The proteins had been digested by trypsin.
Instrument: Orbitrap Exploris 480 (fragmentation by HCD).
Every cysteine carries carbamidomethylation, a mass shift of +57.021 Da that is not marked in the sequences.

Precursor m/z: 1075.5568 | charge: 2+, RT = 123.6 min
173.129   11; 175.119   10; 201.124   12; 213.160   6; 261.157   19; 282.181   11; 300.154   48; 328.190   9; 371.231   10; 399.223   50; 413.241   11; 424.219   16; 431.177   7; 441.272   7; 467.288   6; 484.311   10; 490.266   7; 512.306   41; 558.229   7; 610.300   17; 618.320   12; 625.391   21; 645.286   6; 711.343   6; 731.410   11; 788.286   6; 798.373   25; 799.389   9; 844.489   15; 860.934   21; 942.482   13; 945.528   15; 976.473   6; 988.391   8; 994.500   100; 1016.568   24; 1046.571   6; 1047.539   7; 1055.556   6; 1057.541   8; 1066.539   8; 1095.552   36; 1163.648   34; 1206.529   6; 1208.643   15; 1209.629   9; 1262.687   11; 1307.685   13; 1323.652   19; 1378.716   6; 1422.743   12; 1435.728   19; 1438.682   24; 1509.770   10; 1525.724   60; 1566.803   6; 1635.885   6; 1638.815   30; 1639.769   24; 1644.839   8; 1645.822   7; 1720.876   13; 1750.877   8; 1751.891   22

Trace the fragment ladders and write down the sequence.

The precursor, m/z 1075.5568 with charge state 2+, has neutral mass 2149.099 Da.

Beginning at water plus a proton (19.018), read the y ions from the C-terminus:
y? 261.157: +242.139 = possibly E + L/I, or K + N
y? 424.219: +163.062 = Y
y? 610.300: +186.081 = W
y? 711.343: +101.043 = T
y? 798.373: +87.030 = S
y? 994.500: +196.127 = possibly P + V
y? 1095.552: +101.052 = T
y? 1208.643: +113.091 = L/I
y? 1323.652: +115.009 = D
y? 1438.682: +115.030 = D
y? 1525.724: +87.042 = S
y? 1638.815: +113.091 = L/I
y? 1751.891: +113.076 = L/I
The gap from the last y ion to the whole peptide (MH+) is 398.22, which corresponds to a gap (residues unknown)

In the b series, reading runs from the N-terminus and begins at a proton (1.007):
b? 300.154: +299.147 = possibly L/I + W
b? 399.223: +99.069 = V
b? 512.306: +113.083 = L/I
b? 625.391: +113.085 = L/I
b? 942.482: +317.091 = a gap (residues unknown)
b? 1055.556: +113.074 = L/I

Reading, N- to C-terminus: [299.147]VLLSDDLT[196.127]STWY[242.139] (unresolved stretches are given as masses). Any L could be I.

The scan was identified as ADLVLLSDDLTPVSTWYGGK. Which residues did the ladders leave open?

299.147 Da is ADL, whose residues add up to 299.148.
196.127 Da is PV, whose residues add up to 196.121.
242.139 Da is GGK, whose residues add up to 242.138.
Whole peptide: calculated 2149.094 Da, measured 2149.099.

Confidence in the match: 0.99
What each peak is: 173.13 [int(LS-CO)], 201.12 [int(LS)], 213.16 [int(LV)], 261.16 [y3], 300.15 [b3], 371.23 [a4], 399.22 [b4], 424.22 [y4], 431.18 [int(LSDD)], 441.27 [int(DLVL)], 484.31 [a5], 512.31 [b5], 610.30 [y5], 625.39 [b6], 711.34 [y6], 798.37 [y7], 942.48 [b9], 976.47 [y9-H2O], 994.50 [y9], 1055.56 [b10], 1066.54 [p-H2O²⁺], 1095.55 [y10], 1208.64 [y11], 1323.65 [y12], 1438.68 [y13], 1525.72 [y14], 1638.82 [y15], 1751.89 [y16]